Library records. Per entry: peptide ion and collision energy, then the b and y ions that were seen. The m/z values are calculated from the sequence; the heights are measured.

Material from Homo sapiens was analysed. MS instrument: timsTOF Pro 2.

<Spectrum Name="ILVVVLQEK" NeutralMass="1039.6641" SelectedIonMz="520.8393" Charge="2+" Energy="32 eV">
<masses>814.503 517.298 616.366 404.214 715.435 326.244 524.381 227.175 637.465 425.312 927.587 276.155</masses>
<heights>1.00 0.84 0.83 0.82 0.72 0.46 0.37 0.33 0.25 0.25 0.23 0.16</heights>
<label>"y7" "y4" "y5" "y3" "y6" "b3" "b5" "b2" "b6" "b4" "y8" "y2"</label>
</Spectrum>

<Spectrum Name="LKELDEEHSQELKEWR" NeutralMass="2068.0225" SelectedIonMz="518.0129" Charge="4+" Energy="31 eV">
<masses>361.198 538.280 731.420 606.810 618.336 671.331 793.366 490.241 242.186 371.229 309.672 914.429 849.908 726.354 988.521 860.462 429.216 1075.553 366.214</masses>
<heights>1.00 1.00 0.86 0.84 0.76 0.66 0.63 0.61 0.59 0.59 0.59 0.54 0.49 0.47 0.45 0.43 0.41 0.32 0.13</heights>
<label>"y2" "y8^2" "y5" "y9^2" "y4" "y10^2" "y12^2" "y3" "b2" "b3" "y4^2" "y14^2" "y13^2" "b12^2" "y7" "y6" "b7^2" "y8" "y5^2"</label>
</Spectrum>

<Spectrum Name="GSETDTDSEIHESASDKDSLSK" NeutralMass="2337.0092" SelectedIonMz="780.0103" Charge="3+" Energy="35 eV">
<masses>773.373 706.253 475.743 816.889 519.259 591.226 652.310 708.852 874.403 924.927 434.261 274.103 982.440 1037.511 773.811 1032.964 490.178 1097.485 879.442 375.151 549.288 1166.554 1388.545 793.285</masses>
<heights>1.00 0.63 0.60 0.60 0.59 0.51 0.50 0.48 0.47 0.41 0.40 0.40 0.39 0.35 0.33 0.29 0.29 0.29 0.28 0.28 0.25 0.23 0.20 0.19</heights>
<label>"y14^2" "b7" "y9^2" "y15^2" "y10^2" "b6" "y12^2" "y13^2" "y16^2" "y17^2" "y4" "b3" "y18^2" "y10" "b15^2" "y19^2" "b5" "y20^2" "y8" "b4" "y5" "y11" "b13" "b8"</label>
</Spectrum>

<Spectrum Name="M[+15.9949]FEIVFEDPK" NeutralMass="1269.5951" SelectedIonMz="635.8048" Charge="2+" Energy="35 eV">
<masses>635.304 537.238 424.154 295.111 847.456 734.372 636.306 783.375 976.499 1027.444 488.235 1123.567 244.166</masses>
<heights>1.00 0.67 0.60 0.56 0.53 0.51 0.42 0.40 0.30 0.17 0.17 0.15 0.11</heights>
<label>"y5" "b4" "b3" "b2" "y7" "y6" "b5" "b6" "y8" "b8" "y4" "y9" "y2"</label>
</Spectrum>

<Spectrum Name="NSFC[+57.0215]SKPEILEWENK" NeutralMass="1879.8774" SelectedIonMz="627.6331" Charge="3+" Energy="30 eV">
<masses>409.706 576.278 766.874 390.198 705.320 931.488 950.404 1157.584</masses>
<heights>1.00 0.98 0.90 0.85 0.49 0.46 0.40 0.40</heights>
<label>"y6^2" "y4" "y12^2" "y3" "y5" "y7" "b8" "y9"</label>
</Spectrum>

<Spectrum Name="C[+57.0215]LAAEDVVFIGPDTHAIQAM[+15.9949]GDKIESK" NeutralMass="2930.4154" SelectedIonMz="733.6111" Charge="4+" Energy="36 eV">
<masses>907.441 759.334 878.930 858.403 660.266 274.122 963.983 923.450 345.159 1087.052 416.196 1037.517 363.187 234.145 722.367 830.404 905.446 1136.586 497.747 653.837 618.319 813.385 994.487 776.415 476.271 545.239 1005.471 772.891 1235.630 604.366 1122.546 1194.099 561.777 969.475 1306.667 719.393 1258.620 1118.555</masses>
<heights>1.00 0.74 0.58 0.53 0.35 0.25 0.24 0.23 0.23 0.23 0.21 0.19 0.16 0.15 0.15 0.14 0.14 0.14 0.13 0.13 0.13 0.12 0.12 0.11 0.11 0.11 0.11 0.10 0.10 0.09 0.09 0.08 0.07 0.07 0.05 0.05 0.04 0.03</heights>
<label>"y17^2" "b7" "y16^2" "b8" "b6" "b2" "y18^2" "y8" "b3" "y20^2" "b4" "y19^2" "y3" "y2" "y13^2" "y15^2" "b17^2" "y21^2" "y9^2" "y12^2" "y11^2" "b15^2" "y9" "y7" "y4" "b5" "b9" "y14^2" "y11" "y5" "y10" "y22^2" "y10^2" "b18^2" "y12" "y6" "y23^2" "b10"</label>
</Spectrum>

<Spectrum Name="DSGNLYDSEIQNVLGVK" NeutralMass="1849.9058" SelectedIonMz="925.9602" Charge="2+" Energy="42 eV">
<masses>487.215 629.398 374.131 515.355 765.305 999.583 1201.642 416.287 1364.706 870.541 1548.718 757.457 650.278 981.380 1086.615</masses>
<heights>1.00 0.51 0.47 0.45 0.41 0.40 0.39 0.38 0.37 0.36 0.35 0.34 0.34 0.34 0.29</heights>
<label>"b5" "y6" "b4" "y5" "b7" "y9" "y11" "y4" "y12" "y8" "b14" "y7" "b6" "b9" "y10"</label>
</Spectrum>

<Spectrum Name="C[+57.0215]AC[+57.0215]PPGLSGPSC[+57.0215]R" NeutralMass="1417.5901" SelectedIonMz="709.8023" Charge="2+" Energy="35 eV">
<masses>1027.499 392.106 930.446 843.349 489.158 833.393 576.256 643.233 776.372 1187.530 756.317 663.288 519.234</masses>
<heights>1.00 0.74 0.39 0.37 0.36 0.33 0.32 0.26 0.26 0.26 0.23 0.23 0.22</heights>
<label>"y10" "b3" "y9" "b8" "b4" "y8" "y5" "b6" "y7" "y11" "b7" "y6" "y4"</label>
</Spectrum>

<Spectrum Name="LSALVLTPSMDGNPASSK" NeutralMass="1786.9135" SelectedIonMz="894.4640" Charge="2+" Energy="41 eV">
<masses>1090.483 489.267 234.145 484.313 698.445 597.397 385.245 603.310 1304.615 1013.570 775.358 660.331 1299.661 1191.531 1396.714</masses>
<heights>1.00 0.94 0.80 0.77 0.76 0.73 0.64 0.50 0.50 0.49 0.46 0.44 0.37 0.34 0.16</heights>
<label>"y11" "y5" "y2" "b5" "b7" "b6" "b4" "y6" "y13" "b10" "y8" "y7" "b13" "y12" "b14"</label>
</Spectrum>

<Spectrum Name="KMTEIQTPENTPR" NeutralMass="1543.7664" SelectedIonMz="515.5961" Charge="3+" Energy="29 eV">
<masses>643.323 708.843 490.233 407.706 832.423 528.278 487.262 713.358 586.784 616.305 637.308 731.376 1058.519 814.405 603.317 942.464 685.835</masses>
<heights>1.00 0.81 0.79 0.73 0.72 0.70 0.64 0.62 0.59 0.56 0.56 0.54 0.43 0.40 0.31 0.24 0.22</heights>
<label>"y11^2" "y12^2" "b4" "y7^2" "b7" "y9^2" "y4" "y6" "b10^2" "y5" "b11^2" "b6" "b9" "y7" "b5" "y8" "b12^2"</label>
</Spectrum>

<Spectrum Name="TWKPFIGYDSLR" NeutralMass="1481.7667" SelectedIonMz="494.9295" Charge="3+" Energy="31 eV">
<masses>490.262 710.347 412.219 288.134 1067.552 375.235 598.327 653.325 823.431 497.263 660.350 288.203</masses>
<heights>1.00 0.86 0.74 0.69 0.65 0.62 0.53 0.50 0.47 0.32 0.28 0.22</heights>
<label>"y4" "y6" "y7^2" "b2" "y9" "y3" "y10^2" "y5" "y7" "b8^2" "b5" "y2"</label>
</Spectrum>

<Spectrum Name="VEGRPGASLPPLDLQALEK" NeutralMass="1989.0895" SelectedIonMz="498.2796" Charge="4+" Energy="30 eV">
<masses>442.241 389.239 434.238 701.419 229.118 754.384 1123.636 964.521 867.468 588.335 816.446 460.277</masses>
<heights>1.00 0.91 0.90 0.88 0.86 0.81 0.71 0.67 0.61 0.53 0.34 0.29</heights>
<label>"b4" "y3" "b9^2" "y6" "b2" "b8" "y10" "b10" "b9" "y5" "y7" "y4"</label>
</Spectrum>

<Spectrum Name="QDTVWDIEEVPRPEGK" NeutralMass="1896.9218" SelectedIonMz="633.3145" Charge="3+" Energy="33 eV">
<masses>683.383 727.867 342.195 1040.537 885.439 911.495 782.452 244.093 345.140 634.828 777.402 858.399 520.772 827.925 444.209 745.315 577.314 1268.648 1153.621 430.230 630.288 586.331 1116.484</masses>
<heights>1.00 0.90 0.54 0.40 0.31 0.30 0.29 0.24 0.23 0.20 0.18 0.18 0.17 0.17 0.17 0.15 0.15 0.14 0.12 0.11 0.11 0.11 0.07</heights>
<label>"y6" "y12^2" "y6^2" "y9" "y15^2" "y8" "y7" "b2" "b3" "y11^2" "y13^2" "b7" "y9^2" "y14^2" "b4" "b6" "y10^2" "y11" "y10" "y4" "b5" "y5" "b9"</label>
</Spectrum>